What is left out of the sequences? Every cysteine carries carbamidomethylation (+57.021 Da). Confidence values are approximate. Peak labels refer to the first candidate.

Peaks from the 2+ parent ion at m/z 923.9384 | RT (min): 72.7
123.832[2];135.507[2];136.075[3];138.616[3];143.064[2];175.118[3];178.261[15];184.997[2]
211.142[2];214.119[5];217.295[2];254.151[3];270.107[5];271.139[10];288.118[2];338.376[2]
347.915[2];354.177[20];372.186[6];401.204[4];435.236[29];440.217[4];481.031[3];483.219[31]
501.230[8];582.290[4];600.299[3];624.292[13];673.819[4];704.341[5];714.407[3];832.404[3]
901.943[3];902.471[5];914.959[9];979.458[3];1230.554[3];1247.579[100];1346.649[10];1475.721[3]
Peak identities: y1+ +R at 175.12, y3+ +PY at 435.24, y6+ +GPD at 704.34, y7+ +Q at 832.40, y8+ +F at 979.46, y11+ +PGN at 1247.58, y11++ at 624.29, y12+ +V at 1346.65, y12++ at 673.82, y13+ +E at 1475.72, b2+ +[+43.0058]-GL at 214.12, b3+ +G at 271.14, b4+ +T at 372.19, b5+ +E at 501.23, b6+ +V at 600.30, y11-NH3+ at 1230.55, b4-H2O+ at 354.18, b5-H2O+ at 483.22, b6-H2O+ at 582.29, internal VPG at 254.15, internal GPD at 270.11, internal GTE at 288.12, internal LGTE at 401.20, Imm-Y at 136.08
Shortlist:
1. [+43.0058]-GLGTEVPGNFQGPDPYR (confidence 0.80)

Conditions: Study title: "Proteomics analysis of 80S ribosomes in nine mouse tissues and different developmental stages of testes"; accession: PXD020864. In terms of species, the sample is from Mus musculus. The study profiles the protein composition of 80S monosomes purified from nine adult mouse tissues to look for tissue-specific ribosome heterogeneity. It also profiles testes at 1, 2, 3 and 4 weeks after birth to follow ribosome composition during testis development. Sample conditions: material: kidney; time: adult; extract: 80S ribosome (monosome) proteins. The protein sample was treated with trypsin for digestion. Instrument = Orbitrap Fusion Lumos; fragmentation = HCD.